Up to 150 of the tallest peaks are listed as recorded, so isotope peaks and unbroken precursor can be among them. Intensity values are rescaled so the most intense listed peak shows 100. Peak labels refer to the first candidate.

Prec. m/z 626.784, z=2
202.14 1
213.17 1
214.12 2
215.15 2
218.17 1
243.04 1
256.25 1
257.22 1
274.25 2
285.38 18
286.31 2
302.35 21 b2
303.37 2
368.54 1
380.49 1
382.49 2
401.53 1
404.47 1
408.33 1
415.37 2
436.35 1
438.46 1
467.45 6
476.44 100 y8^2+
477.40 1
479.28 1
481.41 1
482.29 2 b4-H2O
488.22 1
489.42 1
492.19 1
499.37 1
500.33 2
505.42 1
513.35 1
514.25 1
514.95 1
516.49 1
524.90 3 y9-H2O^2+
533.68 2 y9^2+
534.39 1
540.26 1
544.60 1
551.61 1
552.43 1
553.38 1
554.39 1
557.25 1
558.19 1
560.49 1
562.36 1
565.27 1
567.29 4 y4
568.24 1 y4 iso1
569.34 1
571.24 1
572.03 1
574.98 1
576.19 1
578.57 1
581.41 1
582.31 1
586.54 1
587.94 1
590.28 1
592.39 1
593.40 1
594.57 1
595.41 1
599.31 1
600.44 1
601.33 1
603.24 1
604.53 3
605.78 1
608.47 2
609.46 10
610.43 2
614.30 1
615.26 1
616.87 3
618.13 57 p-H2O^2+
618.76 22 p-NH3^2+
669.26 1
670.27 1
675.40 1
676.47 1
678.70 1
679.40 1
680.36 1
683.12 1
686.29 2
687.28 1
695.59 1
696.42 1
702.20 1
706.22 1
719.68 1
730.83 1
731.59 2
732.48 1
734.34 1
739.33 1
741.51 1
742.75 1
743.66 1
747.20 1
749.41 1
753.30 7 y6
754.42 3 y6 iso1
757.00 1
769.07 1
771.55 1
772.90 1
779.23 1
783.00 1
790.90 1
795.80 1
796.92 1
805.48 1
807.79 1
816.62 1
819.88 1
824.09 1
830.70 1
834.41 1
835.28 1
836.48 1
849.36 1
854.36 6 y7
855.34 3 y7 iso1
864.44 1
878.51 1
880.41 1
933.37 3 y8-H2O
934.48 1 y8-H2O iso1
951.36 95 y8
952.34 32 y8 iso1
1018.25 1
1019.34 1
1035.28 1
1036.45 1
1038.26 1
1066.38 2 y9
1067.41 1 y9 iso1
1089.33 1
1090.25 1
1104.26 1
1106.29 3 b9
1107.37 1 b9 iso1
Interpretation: WDPTGEYWAK
Confidence: firm, 99%
Competing matches: n/a
Modifications: none
Backbone bonds with an ion: 6 of 9
Observed mass: 1251.553 Da

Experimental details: Sample origin: Bemisia tabaci. Sample conditions: material: whole adult insects; medium: cotton seedlings. Enzyme: trypsin. The data come from LTQ Orbitrap Velos. Fragment masses are of low resolution, good to about 0.5 m/z.